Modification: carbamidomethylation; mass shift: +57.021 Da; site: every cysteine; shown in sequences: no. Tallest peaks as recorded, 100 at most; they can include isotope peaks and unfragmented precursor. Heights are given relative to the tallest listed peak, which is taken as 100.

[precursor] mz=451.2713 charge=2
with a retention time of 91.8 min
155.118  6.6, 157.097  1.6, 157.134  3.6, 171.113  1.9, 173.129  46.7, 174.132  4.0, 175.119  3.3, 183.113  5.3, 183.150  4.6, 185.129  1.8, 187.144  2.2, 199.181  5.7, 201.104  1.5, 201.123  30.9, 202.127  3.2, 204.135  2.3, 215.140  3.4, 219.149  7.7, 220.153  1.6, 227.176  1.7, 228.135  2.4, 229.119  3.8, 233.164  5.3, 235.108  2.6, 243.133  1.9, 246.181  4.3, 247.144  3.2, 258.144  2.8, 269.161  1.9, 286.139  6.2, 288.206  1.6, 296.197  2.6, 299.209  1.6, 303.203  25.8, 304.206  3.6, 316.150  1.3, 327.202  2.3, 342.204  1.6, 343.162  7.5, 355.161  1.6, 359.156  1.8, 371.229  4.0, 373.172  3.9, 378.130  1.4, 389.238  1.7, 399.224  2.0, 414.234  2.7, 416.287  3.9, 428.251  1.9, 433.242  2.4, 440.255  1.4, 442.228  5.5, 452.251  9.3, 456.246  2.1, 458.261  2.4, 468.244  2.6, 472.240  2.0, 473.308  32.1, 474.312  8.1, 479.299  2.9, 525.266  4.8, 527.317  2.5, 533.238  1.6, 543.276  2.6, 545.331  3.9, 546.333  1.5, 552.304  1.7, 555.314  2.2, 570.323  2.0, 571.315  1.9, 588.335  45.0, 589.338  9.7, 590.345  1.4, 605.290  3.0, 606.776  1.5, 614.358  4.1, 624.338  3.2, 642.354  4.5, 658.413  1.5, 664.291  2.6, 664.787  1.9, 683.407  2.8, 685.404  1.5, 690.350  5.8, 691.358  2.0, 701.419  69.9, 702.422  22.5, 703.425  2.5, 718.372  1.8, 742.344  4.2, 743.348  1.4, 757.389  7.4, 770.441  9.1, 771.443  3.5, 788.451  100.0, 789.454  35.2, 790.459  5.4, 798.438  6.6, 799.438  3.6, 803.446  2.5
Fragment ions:
y2: 246.181
y3: 303.203
y4: 416.287
y5: 473.308
y6: 588.335
y7: 701.419
y8: 788.451
b2: 201.123
y6-H2O: 570.323
y7-H2O: 683.407
y8-H2O: 770.441
b2-H2O: 183.113
b3-H2O: 296.197
b5-H2O: 468.244
a2: 173.129
int GV: 157.097
int GI: 171.113
int GIG: 228.135
int LD: 229.119
int LDG: 286.139
int SLD: 316.150
int GIGV: 327.202
int DGIG: 343.162
int SLDG: 373.172
int LDGI: 399.224
a2 isotope: 174.132
b2 isotope: 202.127
y3 isotope: 304.206
y5 isotope: 474.312
y6 isotope: 589.338
y6 2nd isotope: 590.345
y7 isotope: 702.422
y7 2nd isotope: 703.425
y8-H2O isotope: 771.443
y8 isotope: 789.454
y8 2nd isotope: 790.459
Best candidate: LSLDGIGVK (0.99)
Modified residues: none
Elemental formula: C40H72N10O13
Calculated mass: 900.5280 Da
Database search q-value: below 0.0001
Protein match: NADH-quinone oxidoreductase subunit C/D 1 (nuoC1, O66826)
Taxon: Aquifex aeolicus
Precursor neutral mass: 900.528 Da

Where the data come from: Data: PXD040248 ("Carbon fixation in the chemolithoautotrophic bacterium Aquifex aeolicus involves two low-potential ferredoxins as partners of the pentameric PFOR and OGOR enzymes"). Source species: Aquifex aeolicus. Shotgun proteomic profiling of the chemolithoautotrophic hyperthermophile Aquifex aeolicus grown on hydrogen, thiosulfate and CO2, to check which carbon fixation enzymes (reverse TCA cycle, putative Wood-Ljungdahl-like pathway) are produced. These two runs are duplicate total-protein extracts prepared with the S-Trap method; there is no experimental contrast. Sample details: strain: VF5; material: cells; medium: SME mineral medium with thiosulfate under H2/CO2; time: late exponential phase; extract: total protein extract (5% SDS), S-Trap digestion. Enzyme: trypsin. The spectra come from Q Exactive, and fragmentation was by HCD.